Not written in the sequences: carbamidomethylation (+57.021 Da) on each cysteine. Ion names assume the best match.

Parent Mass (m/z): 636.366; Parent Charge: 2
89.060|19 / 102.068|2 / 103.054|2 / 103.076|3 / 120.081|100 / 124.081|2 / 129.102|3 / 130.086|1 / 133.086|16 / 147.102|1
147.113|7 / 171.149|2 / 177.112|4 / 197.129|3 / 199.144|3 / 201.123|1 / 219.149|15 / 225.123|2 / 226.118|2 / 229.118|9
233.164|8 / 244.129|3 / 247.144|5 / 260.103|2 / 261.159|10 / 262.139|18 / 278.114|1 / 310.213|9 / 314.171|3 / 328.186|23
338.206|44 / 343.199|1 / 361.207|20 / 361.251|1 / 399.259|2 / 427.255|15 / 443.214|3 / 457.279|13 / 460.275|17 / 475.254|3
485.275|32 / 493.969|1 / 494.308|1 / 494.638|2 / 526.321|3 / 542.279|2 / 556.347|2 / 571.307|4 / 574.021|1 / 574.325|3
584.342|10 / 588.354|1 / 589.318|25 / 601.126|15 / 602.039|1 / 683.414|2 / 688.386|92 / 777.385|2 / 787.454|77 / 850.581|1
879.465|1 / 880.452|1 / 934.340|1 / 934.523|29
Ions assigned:
y1	147.113
y2	262.139
y3	361.207
y4	460.275
y5	589.318
y6	688.386
y7	787.454
y8	934.523
b2	225.123
b3	338.206
b4	485.275
b5	584.342
b6	683.414
y1-H2O	129.102
y1-NH3	130.086
y2-H2O	244.129
y3-H2O	343.199
y5-H2O	571.307
a2	197.129
a3	310.213
a4	457.279
a5	556.347
internal-VV-CO	171.149
internal-VV	199.144
internal-VE-CO	201.123
internal-FV-CO	219.149
internal-VE	229.118
internal-LF-CO	233.164
internal-FV	247.144
internal-LF	261.159
internal-VVD	314.171
internal-VVE	328.186
internal-VVEV	427.255
internal-EVVD	443.214
internal-FVVE	475.254
immonium F	120.081
Leading candidate: (-17.03)-QLLFVVEVVDK, 99%
Modified residues: cyclisation to pyroglutamate on the N-terminus | Molecular formula: C61H98N12O17 | Calculated mass: 1270.7173 Da | Intensity explained: 86% | Cleavages seen: 9 of 10 | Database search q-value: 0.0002

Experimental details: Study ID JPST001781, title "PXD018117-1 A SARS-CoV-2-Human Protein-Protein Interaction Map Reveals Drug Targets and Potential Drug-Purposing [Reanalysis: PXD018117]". Digestion enzyme: trypsin. The measurements were made on Q Exactive Plus.